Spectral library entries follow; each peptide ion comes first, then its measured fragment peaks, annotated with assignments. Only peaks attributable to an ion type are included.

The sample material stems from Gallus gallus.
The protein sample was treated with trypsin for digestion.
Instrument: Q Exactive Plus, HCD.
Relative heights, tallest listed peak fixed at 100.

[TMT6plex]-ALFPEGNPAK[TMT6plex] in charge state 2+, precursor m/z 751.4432
120.081 3 immonium F
227.103 3 int(PE)
230.170 81 intact tag
273.212 21 a1
301.207 70 b1
376.275 43 y1
386.296 19 a2
398.165 9 int(PEGN)
414.290 92 b2
447.312 3 y2
471.262 6 y7++
533.363 26 a3
544.364 67 y3
544.798 3 y8++
561.358 75 b3
641.385 3 y4-NH3
658.409 10 b4
715.427 25 y5
742.436 4 precursor-H2O++
742.927 9 precursor-NH3++
759.453 3 a5
787.452 9 b5
844.474 12 b6
923.512 5 y7-H2O
924.499 4 y7-NH3
930.519 5 a7
941.522 100 y7
958.516 23 b7
1055.563 3 b8
1088.592 22 y8
1098.606 3 a9
1126.599 5 b9
1201.671 12 y9
Estimated confidence: very strong

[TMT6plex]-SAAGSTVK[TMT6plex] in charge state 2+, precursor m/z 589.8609
230.169 100 intact tag
289.207 12 a1
317.200 16 b1
376.274 46 y1
388.238 27 b2
459.276 18 b3
475.343 20 y2
575.335 8 a5
580.852 13 precursor-H2O++
603.326 10 b5
663.420 13 y4
704.377 24 b6
720.442 23 y5
791.482 29 y6
862.509 16 y7
Estimated confidence: very strong

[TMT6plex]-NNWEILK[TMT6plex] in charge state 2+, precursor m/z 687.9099
230.170 100 intact tag
301.128 4 int(NW)
316.128 3 int(WE)
316.218 10 a1
344.213 37 b1
376.275 64 y1
430.172 4 int(NWE)
430.259 14 a2
458.255 38 b2
489.359 45 y2
602.443 35 y3
616.340 23 a3
644.333 23 b3
678.903 13 precursor-H2O++
679.397 65 precursor-NH3++
713.477 5 y4-H2O
731.485 27 y4
745.378 10 a4
756.347 7 b4-NH3
773.376 68 b4
858.468 8 a5
869.431 4 b5-NH3
886.460 45 b5
917.563 18 y5
971.545 3 a6
982.522 4 b6-NH3
999.544 27 b6
1014.576 3 y6-NH3
1031.608 18 y6
Estimated confidence: very strong